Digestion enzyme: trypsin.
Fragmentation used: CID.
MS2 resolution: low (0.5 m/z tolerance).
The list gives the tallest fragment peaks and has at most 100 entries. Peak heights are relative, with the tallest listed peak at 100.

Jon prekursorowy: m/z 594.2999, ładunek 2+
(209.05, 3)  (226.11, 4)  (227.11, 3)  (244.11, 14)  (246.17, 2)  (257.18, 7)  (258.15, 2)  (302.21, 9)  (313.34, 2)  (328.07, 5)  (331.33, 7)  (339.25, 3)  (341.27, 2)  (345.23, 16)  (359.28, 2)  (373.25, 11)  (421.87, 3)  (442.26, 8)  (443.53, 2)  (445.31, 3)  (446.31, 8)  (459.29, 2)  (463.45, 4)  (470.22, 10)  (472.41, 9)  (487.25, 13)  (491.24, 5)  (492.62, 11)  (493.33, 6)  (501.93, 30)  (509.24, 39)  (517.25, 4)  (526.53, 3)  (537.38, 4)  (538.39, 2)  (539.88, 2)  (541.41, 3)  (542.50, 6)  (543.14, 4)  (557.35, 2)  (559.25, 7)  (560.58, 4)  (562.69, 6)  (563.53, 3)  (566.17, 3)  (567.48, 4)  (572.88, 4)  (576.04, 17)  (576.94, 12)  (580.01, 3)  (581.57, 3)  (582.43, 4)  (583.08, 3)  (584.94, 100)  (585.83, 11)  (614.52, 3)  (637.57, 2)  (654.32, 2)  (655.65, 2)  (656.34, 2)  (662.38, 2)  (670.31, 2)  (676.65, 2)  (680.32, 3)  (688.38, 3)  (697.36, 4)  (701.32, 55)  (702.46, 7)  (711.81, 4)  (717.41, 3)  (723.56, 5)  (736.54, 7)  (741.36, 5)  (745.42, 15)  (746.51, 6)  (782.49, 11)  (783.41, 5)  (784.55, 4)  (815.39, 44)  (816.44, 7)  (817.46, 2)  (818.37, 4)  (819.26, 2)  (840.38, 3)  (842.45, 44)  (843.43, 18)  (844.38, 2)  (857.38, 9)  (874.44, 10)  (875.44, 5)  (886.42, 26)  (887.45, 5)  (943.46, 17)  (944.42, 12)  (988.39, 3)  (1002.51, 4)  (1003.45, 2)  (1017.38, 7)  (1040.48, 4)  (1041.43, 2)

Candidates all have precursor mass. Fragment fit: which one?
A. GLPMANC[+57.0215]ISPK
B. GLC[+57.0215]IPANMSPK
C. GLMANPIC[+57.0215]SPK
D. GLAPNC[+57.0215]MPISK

The answer is GLMANPIC[+57.0215]SPK, option C. Matched b and y ions by option: 11 for A, 10 for B, 17 for C and 5 for D.

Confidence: 99%
Fragment annotation: 226.11 (y2-H2O), 244.11 (y2), 302.21 (b3), 331.33 (y3), 345.23 (a4), 373.25 (b4), 470.22 (b5-NH3), 487.25 (b5), 491.24 (y4), 509.24 (y9(2+)), 584.94 (parent-H2O(2+)), 680.32 (b7-NH3), 697.36 (b7), 701.32 (y6), 702.46 (y6 isotope), 815.39 (y7), 816.44 (y7 isotope), 840.38 (b8-NH3), 857.38 (b8), 886.42 (y8), 887.45 (y8 isotope), 944.42 (b9), 1017.38 (y9)